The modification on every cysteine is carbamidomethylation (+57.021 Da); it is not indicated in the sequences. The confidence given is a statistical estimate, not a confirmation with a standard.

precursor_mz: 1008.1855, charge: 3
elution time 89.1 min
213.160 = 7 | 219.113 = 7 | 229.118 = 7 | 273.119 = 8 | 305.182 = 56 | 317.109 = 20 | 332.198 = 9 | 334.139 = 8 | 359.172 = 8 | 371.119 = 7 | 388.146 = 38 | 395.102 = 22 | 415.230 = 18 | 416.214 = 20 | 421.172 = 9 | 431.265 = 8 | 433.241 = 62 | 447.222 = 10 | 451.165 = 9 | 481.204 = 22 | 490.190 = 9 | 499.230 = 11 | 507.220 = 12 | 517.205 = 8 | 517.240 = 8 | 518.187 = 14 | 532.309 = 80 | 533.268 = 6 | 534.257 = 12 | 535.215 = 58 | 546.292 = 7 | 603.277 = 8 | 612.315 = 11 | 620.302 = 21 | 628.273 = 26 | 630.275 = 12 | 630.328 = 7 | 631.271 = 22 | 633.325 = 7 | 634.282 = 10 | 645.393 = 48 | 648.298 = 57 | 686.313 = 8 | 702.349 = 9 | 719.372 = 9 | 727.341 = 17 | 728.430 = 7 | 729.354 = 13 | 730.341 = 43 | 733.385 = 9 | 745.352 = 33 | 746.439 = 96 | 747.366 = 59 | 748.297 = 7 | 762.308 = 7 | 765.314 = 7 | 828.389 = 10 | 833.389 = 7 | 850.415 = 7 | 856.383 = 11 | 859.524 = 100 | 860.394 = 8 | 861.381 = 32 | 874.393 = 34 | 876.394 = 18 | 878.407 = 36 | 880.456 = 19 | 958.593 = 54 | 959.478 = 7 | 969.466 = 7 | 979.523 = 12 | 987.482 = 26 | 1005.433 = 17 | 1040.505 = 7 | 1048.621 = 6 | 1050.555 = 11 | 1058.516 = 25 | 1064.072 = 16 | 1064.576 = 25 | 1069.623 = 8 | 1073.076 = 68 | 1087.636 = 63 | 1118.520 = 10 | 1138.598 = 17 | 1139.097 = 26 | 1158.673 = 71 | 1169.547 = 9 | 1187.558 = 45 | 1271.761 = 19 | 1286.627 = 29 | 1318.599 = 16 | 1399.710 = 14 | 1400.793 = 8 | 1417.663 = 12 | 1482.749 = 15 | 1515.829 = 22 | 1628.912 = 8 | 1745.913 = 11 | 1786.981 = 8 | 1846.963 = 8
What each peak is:
y3: 305.182
y4: 433.241
y5: 532.309
y6: 645.393
y7: 746.439
y8: 859.524
y9: 958.593
y10: 1087.636
y11: 1158.673
y12: 1271.761
y13: 1400.793
y14: 1515.829
y15: 1628.912
y17: 1786.981
y21(2+): 1073.076
y22(2+): 1138.598
b3: 317.109
b4: 388.146
b5: 535.215
b6: 648.298
b7: 747.366
b8: 878.407
y4-H2O: 415.230
y4-NH3: 416.214
y7-H2O: 728.430
y10-H2O: 1069.623
y21-H2O(2+): 1064.072
b4-NH3: 371.119
b5-H2O: 517.205
b5-NH3: 518.187
b6-NH3: 631.271
b7-H2O: 729.354
b7-NH3: 730.341
b8-H2O: 860.394
b8-NH3: 861.381
a5: 507.220
a6: 620.302
a7: 719.372
a8: 850.415
internal-IV: 213.160
internal-AF: 219.113
internal-LD: 229.118
internal-AFI: 332.198
internal-DAF: 334.139
internal-PGGF: 359.172
internal-SDAF: 421.172
internal-AFIV: 431.265
internal-DAFI: 447.222
internal-PGGFGT: 517.240
y21-H2O(2+) iso1: 1064.576
y22(2+) iso1: 1139.097
Peptide call: NSDAFIVMPGGFGTLDELAEVLTLVQTGK
Est. probability: 0.99
Modified residues: none
Monoisotopic mass: 3021.5369 Da

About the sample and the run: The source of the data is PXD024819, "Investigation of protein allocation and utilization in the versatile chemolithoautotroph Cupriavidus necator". Sample organism: Cupriavidus necator H16. The study asks how the chemolithoautotroph Cupriavidus necator H16 allocates its proteome across growth conditions. Cells were grown in chemostats limited by fructose, formate, succinate or ammonium, with the dilution (growth) rate raised stepwise from 0.05 to 0.25 per hour. Steady-state proteomes were quantified label-free and used to constrain a resource balance analysis model. Cleaved with trypsin. These are HCD spectra acquired on Q Exactive HF.